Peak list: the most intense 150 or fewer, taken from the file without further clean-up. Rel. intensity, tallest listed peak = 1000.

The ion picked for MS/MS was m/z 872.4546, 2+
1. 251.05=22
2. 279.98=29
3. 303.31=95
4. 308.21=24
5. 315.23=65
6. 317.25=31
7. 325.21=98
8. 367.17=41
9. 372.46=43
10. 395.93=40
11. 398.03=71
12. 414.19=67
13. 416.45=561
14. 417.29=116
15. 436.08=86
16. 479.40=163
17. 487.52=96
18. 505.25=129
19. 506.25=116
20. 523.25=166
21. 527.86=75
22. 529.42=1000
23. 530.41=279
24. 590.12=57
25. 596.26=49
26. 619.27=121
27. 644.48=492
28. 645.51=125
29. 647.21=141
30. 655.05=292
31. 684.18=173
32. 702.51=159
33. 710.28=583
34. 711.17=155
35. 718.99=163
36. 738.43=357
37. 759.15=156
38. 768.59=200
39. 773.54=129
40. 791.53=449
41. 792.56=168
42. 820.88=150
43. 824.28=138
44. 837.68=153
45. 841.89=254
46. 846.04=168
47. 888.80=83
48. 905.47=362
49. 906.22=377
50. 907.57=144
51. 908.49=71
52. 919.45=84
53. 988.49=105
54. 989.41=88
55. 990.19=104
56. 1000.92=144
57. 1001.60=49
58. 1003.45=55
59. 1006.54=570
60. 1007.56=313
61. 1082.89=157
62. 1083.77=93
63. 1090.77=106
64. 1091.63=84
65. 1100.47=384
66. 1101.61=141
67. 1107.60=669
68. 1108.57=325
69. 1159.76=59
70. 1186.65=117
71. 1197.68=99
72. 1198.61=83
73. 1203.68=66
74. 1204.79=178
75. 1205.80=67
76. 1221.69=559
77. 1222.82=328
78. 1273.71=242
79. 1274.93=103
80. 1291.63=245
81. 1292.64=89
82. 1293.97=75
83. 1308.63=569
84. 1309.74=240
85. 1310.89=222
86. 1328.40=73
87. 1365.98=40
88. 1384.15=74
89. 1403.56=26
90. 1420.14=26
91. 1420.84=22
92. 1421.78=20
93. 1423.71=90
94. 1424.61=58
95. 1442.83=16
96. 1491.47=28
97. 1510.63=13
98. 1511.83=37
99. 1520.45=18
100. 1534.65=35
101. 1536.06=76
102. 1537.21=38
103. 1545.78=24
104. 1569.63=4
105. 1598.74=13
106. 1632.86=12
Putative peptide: (-17.03)-QPVQSNTTNFDILKR
ID confidence: firm
Molecular formula: C76H122N22O25 | Monoisotopic mass: 1742.8951 Da | Matched intensity: 61% | Backbone bonds with an ion: 13 of 14 | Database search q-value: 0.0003 | Species: Bacillus subtilis | Observed mass: 1742.895 Da | Residues the ladder does not order: K14-R15
Peak labels: 529.42: y4, 1107.60: y9, 1006.54: y8, 1308.63: y11, 416.45: y3, 1221.69: y10, 644.48: y5, 791.53: y6, 1100.47: b10, 905.47: y7, 738.43: b7, 1222.82: y10+i, 1108.57: y9+i, 1007.56: y8+i, 655.05: y11^2, 530.41: y4+i, 1291.63: y11-NH3, 1309.74: y11+i, 768.59: y13^2, 792.56: y6+i, 523.25: b5, 718.99: y12^2, 1101.61: b10+i, 505.25: b5-H2O, 773.54: y6-H2O, 645.51: y5+i, 619.27: b6-H2O, 417.29: y3+i, 988.49: y8-H2O, 1197.68: b11-H2O, 303.31: y2, 1423.71: b13-H2O, 1292.64: y11-NH3+i, 436.08: b4, 1198.61: b11-H2O+i, 1203.68: y10-H2O, 308.21: b3, 1632.86: y14

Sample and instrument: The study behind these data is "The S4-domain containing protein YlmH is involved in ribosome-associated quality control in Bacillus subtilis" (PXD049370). The sample was taken from Bacillus subtilis subsp. subtilis str. 168. Conditions of this sample: strain: 168; material: cells; medium: LB; extract: anti-FLAG affinity pull-down, in-gel tryptic digest. Proteolysis: trypsin. Instrument = Q Exactive Plus. Fragments were measured at unit resolution, so match them within 0.5 m/z.